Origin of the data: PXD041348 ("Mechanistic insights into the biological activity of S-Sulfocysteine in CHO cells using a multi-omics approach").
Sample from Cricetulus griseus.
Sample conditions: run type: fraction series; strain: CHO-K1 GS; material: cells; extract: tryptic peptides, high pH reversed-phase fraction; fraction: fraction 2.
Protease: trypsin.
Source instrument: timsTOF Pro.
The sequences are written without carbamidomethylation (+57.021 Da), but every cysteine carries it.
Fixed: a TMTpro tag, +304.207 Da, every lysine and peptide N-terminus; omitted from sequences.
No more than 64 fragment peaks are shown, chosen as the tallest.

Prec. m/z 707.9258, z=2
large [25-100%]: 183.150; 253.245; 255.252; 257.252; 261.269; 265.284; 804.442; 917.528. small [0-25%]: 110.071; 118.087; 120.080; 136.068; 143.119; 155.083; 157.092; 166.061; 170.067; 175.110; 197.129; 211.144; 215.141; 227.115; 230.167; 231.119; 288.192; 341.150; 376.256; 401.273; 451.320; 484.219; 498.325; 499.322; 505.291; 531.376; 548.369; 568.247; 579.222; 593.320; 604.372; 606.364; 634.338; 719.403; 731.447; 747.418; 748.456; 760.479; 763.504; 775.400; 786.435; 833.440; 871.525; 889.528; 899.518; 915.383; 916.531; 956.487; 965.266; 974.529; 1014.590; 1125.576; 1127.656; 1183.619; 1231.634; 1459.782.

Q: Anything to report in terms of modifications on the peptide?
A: Nope.

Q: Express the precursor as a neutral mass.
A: In daltons, 1413.837, from (m/z − 1.00728) × 2.

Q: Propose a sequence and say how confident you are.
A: AEELGLPILGV (0.99)

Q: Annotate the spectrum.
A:
* 118.09 = y1
* 175.11 = y2
* 288.19 = y3
* 401.27 = y4
* 498.33 = y5
* 376.26 = b1
* 505.29 = b2
* 634.34 = b3
* 747.42 = b4
* 804.44 = b5
* 917.53 = b6
* 1014.59 = b7
* 1127.66 = b8
* 786.44 = b5-H2O
* 899.52 = b6-H2O
* 889.53 = a6
* 183.15 = int LP-CO
* 211.14 = int LP

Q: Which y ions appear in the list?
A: y1, y2, y3, y4 and y5.

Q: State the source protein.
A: LOW QUALITY PROTEIN: 3-ketoacyl-CoA thiolase B, peroxisomal isoform X2 (LOC100753943, A0A9J7FYW3), residues 293 to 303 (shared; other genes: 7).

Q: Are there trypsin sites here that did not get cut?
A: No, none.